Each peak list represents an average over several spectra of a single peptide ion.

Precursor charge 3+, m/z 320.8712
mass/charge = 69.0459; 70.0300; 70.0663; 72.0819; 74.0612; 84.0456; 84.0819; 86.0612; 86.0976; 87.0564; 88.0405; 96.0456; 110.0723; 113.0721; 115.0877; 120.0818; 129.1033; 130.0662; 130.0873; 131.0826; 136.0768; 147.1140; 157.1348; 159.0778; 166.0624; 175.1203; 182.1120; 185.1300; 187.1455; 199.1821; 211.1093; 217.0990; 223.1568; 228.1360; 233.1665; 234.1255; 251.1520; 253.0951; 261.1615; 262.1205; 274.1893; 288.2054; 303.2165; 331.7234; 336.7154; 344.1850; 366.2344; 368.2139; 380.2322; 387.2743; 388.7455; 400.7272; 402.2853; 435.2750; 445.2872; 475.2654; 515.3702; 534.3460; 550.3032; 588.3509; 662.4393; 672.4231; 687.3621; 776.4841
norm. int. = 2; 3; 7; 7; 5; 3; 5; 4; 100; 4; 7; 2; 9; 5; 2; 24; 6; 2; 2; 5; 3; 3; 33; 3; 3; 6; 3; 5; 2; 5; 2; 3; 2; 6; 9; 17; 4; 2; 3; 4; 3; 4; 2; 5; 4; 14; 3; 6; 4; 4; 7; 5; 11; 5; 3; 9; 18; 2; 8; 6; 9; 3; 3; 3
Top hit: ALNFLVRK
Match confidence: near certain, 99%
Elemental formula: C45H77N13O10
Calculated mass: 959.5916 Da
Intensity explained: 64%
Backbone bonds with an ion: 7 of 7
Protein's organism: Escherichia coli
Order not shown by the fragments: none
Labelled peaks: 72.08 imm V, 74.06 y1²⁺, 84.08 imm K-NH3, 86.10 imm L/I, 87.06 imm N, 120.08 imm F, 129.10 y1-H2O, 130.09 y1-NH3, 147.11 y1, 157.13 a2, 185.13 b2, 228.14 LN internal, 233.17 FL-CO internal, 234.13 NF-CO internal, 261.16 FL internal, 262.12 NF internal, 303.22 y2, 331.72 y5²⁺, 380.23 y6-NH3²⁺, 388.75 y6²⁺, 402.29 y3, 445.29 y7²⁺, 515.37 y4, 662.44 y5, 776.48 y6

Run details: Species sampled: Escherichia coli. The peptide ions were fragmented by HCD.